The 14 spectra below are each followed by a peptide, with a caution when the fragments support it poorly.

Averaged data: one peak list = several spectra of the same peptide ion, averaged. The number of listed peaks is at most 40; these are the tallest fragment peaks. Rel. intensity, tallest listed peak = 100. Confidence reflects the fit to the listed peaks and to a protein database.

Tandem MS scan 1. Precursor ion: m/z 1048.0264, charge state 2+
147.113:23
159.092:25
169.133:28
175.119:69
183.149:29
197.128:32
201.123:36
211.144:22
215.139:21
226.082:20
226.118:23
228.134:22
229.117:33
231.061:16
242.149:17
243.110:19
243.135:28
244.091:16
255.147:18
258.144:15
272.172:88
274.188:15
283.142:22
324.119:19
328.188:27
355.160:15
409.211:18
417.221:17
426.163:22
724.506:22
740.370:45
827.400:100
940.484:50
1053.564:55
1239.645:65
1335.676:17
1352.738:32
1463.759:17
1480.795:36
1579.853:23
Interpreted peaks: 175.119 [y1+ +R], 272.172 [y2+ +P], 740.370 [y7+], 827.400 [y8+ +S], 940.484 [y9+ +I], 1053.564 [y10+ +L], 1239.645 [y11+ +W], 1352.738 [y12+ +L], 1480.795 [y13+ +Q], 1579.853 [y14+ +V], 231.061 [b2+ +DD], 255.147 [y2-NH3+], 1463.759 [y13-NH3+], 201.123 [internal IS], 226.082 [internal GGE-H2O], 226.118 [internal PQ], 228.134 [internal VQ], 242.149 [internal QL], 243.110 [internal QGG], 244.091 [internal GGE], 283.142 [internal PQG], 159.092 [imm W]
ID: DDN[Deamidated]GIVQLWLISPQGGEPR, 99%
Monoisotopic mass: 2094.0382 Da
Protein: Uncharacterized protein YidR (yidR, P31455)
Protein's organism: Escherichia coli

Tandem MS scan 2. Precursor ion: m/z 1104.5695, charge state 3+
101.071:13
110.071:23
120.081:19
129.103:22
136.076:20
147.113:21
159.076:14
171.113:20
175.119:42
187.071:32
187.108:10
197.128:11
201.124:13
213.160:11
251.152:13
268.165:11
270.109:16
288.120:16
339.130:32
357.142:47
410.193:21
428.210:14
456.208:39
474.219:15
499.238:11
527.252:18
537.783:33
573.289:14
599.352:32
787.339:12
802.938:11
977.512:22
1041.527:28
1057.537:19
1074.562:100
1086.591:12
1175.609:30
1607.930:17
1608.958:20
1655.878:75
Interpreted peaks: 175.119 [y1+ +R], 977.512 [y8+], 1074.562 [y9+ +P], 537.783 [y9++], 1175.609 [y10+ +T], 1655.878 [y15+], 187.071 [b2+ +DA], 288.120 [b3+ +T], 474.219 [b5+ +SV], 573.289 [b6+ +V], 1057.537 [y9-NH3+], 270.109 [b3-H2O+], 357.142 [b4-H2O+], 456.208 [b5-H2O+], 159.076 [a2+], 171.113 [internal VA], 187.108 [internal SV], 251.152 [internal HI], 101.071 [imm Q], 110.071 [imm H], 136.076 [imm Y]
ID: DATSVVALTMTSTQHIPAQALTPPTAELQYR, 90%
Monoisotopic mass: 3310.6867 Da
Protein: Flagellar basal body rod protein FlgB (flgB, P0ABW9)
Protein's organism: Escherichia coli

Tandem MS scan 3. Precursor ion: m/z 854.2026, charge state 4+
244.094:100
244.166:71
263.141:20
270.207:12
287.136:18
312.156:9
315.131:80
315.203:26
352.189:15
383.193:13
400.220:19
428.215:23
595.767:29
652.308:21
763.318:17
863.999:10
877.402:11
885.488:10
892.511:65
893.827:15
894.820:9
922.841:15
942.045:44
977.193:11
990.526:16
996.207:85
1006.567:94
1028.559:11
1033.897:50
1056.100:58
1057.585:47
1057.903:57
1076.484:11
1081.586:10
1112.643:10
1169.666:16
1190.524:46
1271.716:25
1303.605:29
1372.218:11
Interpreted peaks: 244.166 [y2+ +PK], 315.203 [y3+ +A], 863.999 [y15++], 892.511 [y16++ +G], 942.045 [y17++ +V], 1006.567 [y18++ +E], 1056.100 [y19++ +V], 1112.643 [y20++ +I], 1169.666 [y21++ +N], 1271.716 [y23++ +GF], 893.827 [y24+++ +H], 922.841 [y25+++ +S], 977.193 [y26+++ +Y], 996.207 [y27+++ +G], 244.094 [b3+ +DGA], 315.131 [b4+ +A], 428.215 [b5+ +L], 1076.484 [b11+], 1190.524 [b12+ +N], 595.767 [b12++], 1303.605 [b13+ +I], 652.308 [b13++], 287.136 [a4+], 400.220 [a5+]
ID: DGAALGYSHGFNIVEVGEQIRKDITVVMVAPK, 99%
Monoisotopic mass: 3412.7813 Da
Protein: Ketol-acid reductoisomerase (NADP(+)) (ilvC, P05793)
Protein's organism: Escherichia coli

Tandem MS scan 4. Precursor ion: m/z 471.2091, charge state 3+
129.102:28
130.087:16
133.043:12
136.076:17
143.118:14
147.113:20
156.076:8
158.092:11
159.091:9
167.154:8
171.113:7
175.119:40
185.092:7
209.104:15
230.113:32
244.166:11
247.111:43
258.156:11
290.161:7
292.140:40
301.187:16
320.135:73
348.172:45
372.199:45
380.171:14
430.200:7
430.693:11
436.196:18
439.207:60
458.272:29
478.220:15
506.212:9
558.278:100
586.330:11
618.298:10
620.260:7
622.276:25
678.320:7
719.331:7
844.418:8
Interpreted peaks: 175.119 [y1+ +R], 458.272 [y4+ +PVS], 618.298 [y5+ +C[Carbamidomethyl]], 158.092 [y1-NH3+], 133.043 [a1+]
ID: C[Carbamidomethyl]TVC[Carbamidomethyl]TTAC[Carbamidomethyl]PVSR, 90%
Monoisotopic mass: 1410.6054 Da
Protein: Anaerobic glycerol-3-phosphate dehydrogenase subunit C (glpC, P0A996)
Protein's organism: Escherichia coli

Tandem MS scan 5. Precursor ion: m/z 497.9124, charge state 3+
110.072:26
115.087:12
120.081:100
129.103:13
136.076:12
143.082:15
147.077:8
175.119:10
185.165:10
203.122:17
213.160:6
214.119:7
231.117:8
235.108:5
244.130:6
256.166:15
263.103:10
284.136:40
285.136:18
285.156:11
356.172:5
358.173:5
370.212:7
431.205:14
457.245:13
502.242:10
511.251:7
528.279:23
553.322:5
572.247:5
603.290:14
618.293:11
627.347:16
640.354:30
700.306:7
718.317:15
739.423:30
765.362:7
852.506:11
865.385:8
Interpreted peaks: 147.077 [y1+ +Q], 284.136 [y2+ +H], 431.205 [y3+ +F], 502.242 [y4+ +A], 603.290 [y5+ +T], 718.317 [y6+ +D], 865.385 [y7+ +F], 244.130 [b2+ +DK], 358.173 [b3+ +N], 457.245 [b4+ +V], 528.279 [b5+ +A], 627.347 [b6+ +V], 700.306 [y6-H2O+], 511.251 [b5-NH3+], 214.119 [internal NV], 235.108 [internal FD-CO], 263.103 [internal FD], 285.136 [internal FH], 285.156 [internal NVA], 356.172 [internal AFH], 110.072 [imm H], 120.081 [imm F]
ID: DKNVAVFDTAFHQ, 99%
Monoisotopic mass: 1490.7154 Da
Protein: Acetate kinase (ackA, P0A6A3)
Protein's organism: Escherichia coli

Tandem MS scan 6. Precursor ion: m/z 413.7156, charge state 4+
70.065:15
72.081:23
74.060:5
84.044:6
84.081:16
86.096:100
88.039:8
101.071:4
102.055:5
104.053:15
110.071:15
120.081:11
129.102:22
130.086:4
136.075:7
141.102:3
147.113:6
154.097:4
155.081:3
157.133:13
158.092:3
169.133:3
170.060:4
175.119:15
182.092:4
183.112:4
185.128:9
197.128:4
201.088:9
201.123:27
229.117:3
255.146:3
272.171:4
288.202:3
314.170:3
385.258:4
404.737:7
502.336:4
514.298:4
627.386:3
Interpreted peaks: 175.119 [y1+ +R], 288.202 [y2+ +L], 502.336 [y4+ +TI], 229.117 [b2+ +DL], 158.092 [y1-NH3+], 88.039 [a1+], 201.123 [a2+], 74.060 [imm T], 84.081 [imm K-NH3], 86.096 [imm L/I], 104.053 [imm M], 110.071 [imm H]
ID: DLMDKC[Carbamidomethyl]HLHTILR, 90%
Monoisotopic mass: 1650.8334 Da
Protein: Type I restriction enzyme EcoKI methylase subunit (hsdM, P08957)
Protein's organism: Escherichia coli

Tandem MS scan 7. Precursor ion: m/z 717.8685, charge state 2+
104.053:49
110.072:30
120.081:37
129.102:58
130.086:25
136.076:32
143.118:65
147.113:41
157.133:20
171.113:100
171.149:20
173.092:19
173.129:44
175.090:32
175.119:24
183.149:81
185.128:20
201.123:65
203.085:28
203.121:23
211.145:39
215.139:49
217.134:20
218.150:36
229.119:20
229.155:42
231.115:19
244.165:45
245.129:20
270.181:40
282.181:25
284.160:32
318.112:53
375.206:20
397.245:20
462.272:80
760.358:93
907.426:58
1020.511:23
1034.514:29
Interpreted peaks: 147.113 [y1+ +K], 218.150 [y2+ +A], 462.272 [y4+ +PF], 1034.514 [y9+], 171.113 [b2+ +AV], 270.181 [b3+ +V], 129.102 [y1-H2O+], 130.086 [y1-NH3+], 201.123 [y2-NH3+], 143.118 [a2+], 104.053 [imm M], 120.081 [imm F]
ID: AVVMTQDDLPFAK, 99%
Monoisotopic mass: 1433.7225 Da
Protein: UDP-3-O-(3-hydroxymyristoyl)glucosamine N-acyltransferase (lpxD, P21645)
Protein's organism: Escherichia coli

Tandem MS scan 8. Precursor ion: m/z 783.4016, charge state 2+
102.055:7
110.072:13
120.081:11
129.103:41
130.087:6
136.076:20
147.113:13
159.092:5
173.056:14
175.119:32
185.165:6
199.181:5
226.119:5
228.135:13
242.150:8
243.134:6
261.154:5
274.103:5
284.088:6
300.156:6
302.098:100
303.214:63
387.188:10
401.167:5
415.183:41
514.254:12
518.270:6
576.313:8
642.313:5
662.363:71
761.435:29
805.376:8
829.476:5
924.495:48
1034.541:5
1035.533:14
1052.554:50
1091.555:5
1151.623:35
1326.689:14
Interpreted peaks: 175.119 [y1+ +R], 303.214 [y2+ +K], 662.363 [y5+ +PFD], 761.435 [y6+ +V], 924.495 [y7+ +Y], 1052.554 [y8+ +Q], 1151.623 [y9+ +V], 576.313 [y9++], 173.056 [b2+ +DG], 302.098 [b3+ +E], 415.183 [b4+ +I], 514.254 [b5+ +V], 642.313 [b6+ +Q], 805.376 [b7+ +Y], 1034.541 [y8-H2O+], 1035.533 [y8-NH3+], 518.270 [y8-NH3++], 284.088 [b3-H2O+], 274.103 [a3+], 387.188 [a4+], 228.135 [internal VQ], 243.134 [internal EI], 300.156 [internal GEI], 102.055 [imm E], 120.081 [imm F], 136.076 [imm Y]
ID: DGEIVQYVPFDKR, 99%
Monoisotopic mass: 1564.7886 Da
Protein: 1,6-anhydro-N-acetylmuramyl-L-alanine amidase AmpD (ampD, P13016)
Protein's organism: Escherichia coli

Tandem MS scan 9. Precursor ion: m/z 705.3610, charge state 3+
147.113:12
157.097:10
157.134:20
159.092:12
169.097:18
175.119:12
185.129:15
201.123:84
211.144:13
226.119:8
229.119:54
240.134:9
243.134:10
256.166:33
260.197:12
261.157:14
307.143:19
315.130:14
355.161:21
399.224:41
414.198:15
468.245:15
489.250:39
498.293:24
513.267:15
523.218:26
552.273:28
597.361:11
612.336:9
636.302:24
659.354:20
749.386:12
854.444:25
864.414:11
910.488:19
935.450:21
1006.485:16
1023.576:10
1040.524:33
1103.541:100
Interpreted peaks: 147.113 [y1+ +K], 307.143 [y2+ +C[Carbamidomethyl]], 523.218 [y4+ +SE], 636.302 [y5+ +L], 749.386 [y6+ +I], 864.414 [y7+ +D], 935.450 [y8+ +A], 1006.485 [y9+ +A], 1103.541 [y10+ +P], 552.273 [y10++], 229.119 [b2+ +DI], 399.224 [b4+ +AV], 498.293 [b5+ +V], 597.361 [b6+ +V], 201.123 [a2+], 157.134 [internal IA-CO], 169.097 [internal PA], 185.129 [internal IA], 240.134 [internal PAA], 355.161 [internal PAAD], 468.245 [internal PAADI]
ID: DIAVVVAEN[Deamidated]VPAADILSEC[Carbamidomethyl]K, 99%
Monoisotopic mass: 2113.0613 Da
Protein: Phenylalanine--tRNA ligase beta subunit (pheT, P07395)
Protein's organism: Escherichia coli

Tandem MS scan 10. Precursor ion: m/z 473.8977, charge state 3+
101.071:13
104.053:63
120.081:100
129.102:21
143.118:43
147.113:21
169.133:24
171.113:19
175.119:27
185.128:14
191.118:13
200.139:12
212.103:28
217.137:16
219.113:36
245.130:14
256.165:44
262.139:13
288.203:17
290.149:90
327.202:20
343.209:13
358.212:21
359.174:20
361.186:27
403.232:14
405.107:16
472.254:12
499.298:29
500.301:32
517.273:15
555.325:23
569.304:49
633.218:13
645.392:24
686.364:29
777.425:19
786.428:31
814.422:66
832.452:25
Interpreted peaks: 147.113 [y1+ +K], 645.392 [y7+], 405.107 [b3+ +C[Carbamidomethyl]ED], 633.218 [b5+ +LD], 129.102 [y1-H2O+], 499.298 [y11-H2O++]
ID: C[Carbamidomethyl]EDLDAAGIAASVK, 90%
Monoisotopic mass: 1418.6711 Da
Protein: Protein YebF (yebF, P33219)
Protein's organism: Escherichia coli

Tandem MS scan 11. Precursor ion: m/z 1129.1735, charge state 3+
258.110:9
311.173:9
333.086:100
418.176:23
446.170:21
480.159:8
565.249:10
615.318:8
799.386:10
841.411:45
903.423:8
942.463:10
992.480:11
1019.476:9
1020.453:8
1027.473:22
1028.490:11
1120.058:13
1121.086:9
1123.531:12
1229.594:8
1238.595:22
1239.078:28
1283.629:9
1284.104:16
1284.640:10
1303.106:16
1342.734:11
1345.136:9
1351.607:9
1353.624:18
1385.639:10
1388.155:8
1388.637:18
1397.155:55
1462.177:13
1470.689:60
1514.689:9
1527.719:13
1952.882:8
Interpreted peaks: 841.411 [y7+], 1027.473 [y9+ +AD], 799.386 [y14++], 992.480 [y18++], 1238.595 [y22++], 1303.106 [y23++ +E], 1353.624 [y24++ +T], 1397.155 [y25++ +S], 1470.689 [y26++ +F], 333.086 [b3+ +C[Carbamidomethyl]GD], 446.170 [b4+ +I], 1229.594 [y22-H2O++], 1345.136 [y24-NH3++], 1388.155 [y25-H2O++], 1388.637 [y25-NH3++], 1462.177 [y26-NH3++], 418.176 [a4+], 1123.531 [parent-NH3+++], 1028.490 [y9+ M+1], 1239.078 [y22++ M+1]
ID: C[Carbamidomethyl]GDIFSTESEYLTGLDREIGDADHGLNMNR, 90%
Monoisotopic mass: 3384.4987 Da
Protein: PEP-dependent dihydroxyacetone kinase, ADP-binding subunit DhaL (dhaL, P76014)
Protein's organism: Escherichia coli

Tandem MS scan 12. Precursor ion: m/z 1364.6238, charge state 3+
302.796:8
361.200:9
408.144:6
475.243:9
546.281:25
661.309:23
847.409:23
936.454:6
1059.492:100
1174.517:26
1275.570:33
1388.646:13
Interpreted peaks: 361.200 [y2+ +WR], 475.243 [y3+ +N], 546.281 [y4+ +A], 661.309 [y5+ +D], 847.409 [y7+ +SV], 1059.492 [y9+ +PD], 1174.517 [y10+ +D], 1275.570 [y11+ +T], 1388.646 [y12+ +L], 936.454 [b8+], 408.144 [internal YED]
ID: AWLDSSYLSGANQSWIEQLYEDFLTDPDSVDANWR, 90%
Monoisotopic mass: 4090.8497 Da
Protein: 2-oxoglutarate dehydrogenase E1 component (sucA, P0AFG3)
Protein's organism: Escherichia coli

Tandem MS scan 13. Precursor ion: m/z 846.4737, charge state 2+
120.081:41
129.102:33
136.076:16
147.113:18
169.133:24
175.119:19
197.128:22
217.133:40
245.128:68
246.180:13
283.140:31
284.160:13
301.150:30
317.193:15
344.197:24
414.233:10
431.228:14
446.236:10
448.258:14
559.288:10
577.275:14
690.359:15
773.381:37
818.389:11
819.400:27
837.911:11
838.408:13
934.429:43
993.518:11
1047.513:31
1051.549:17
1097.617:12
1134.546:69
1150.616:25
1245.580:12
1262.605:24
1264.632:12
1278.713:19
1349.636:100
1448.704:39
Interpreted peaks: 147.113 [y1+ +K], 246.180 [y2+ +V], 448.258 [y4+ +AM], 1051.549 [y9+], 1150.616 [y10+ +V], 1278.713 [y11+ +K], 301.150 [b3+ +ATQ], 414.233 [b4+ +I], 1097.617 [b10+], 129.102 [y1-H2O+], 431.228 [y4-NH3+], 283.140 [b3-H2O+], 120.081 [imm F]
ID: ATQIKVEDVLFAMVK, 99%
Monoisotopic mass: 1690.9328 Da
Protein: Uncharacterized protein YjbR (yjbR, P0AF50)
Protein's organism: Escherichia coli

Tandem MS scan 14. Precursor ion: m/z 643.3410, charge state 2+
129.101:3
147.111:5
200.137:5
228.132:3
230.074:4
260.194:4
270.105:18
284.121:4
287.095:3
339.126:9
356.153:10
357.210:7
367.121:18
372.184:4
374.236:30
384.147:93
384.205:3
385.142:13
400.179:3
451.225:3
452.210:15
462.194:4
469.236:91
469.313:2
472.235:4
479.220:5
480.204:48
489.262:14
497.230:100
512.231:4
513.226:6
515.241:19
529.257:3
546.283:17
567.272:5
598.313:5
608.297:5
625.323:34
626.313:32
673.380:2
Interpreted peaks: 147.111 [y1+ +K], 673.380 [y7+], 129.101 [y1-H2O+]
ID: DAAQQVVAAVEGK, 60%; alternatively something else, 40%

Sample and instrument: Species of origin: Escherichia coli. Fragmentation was carried out by HCD.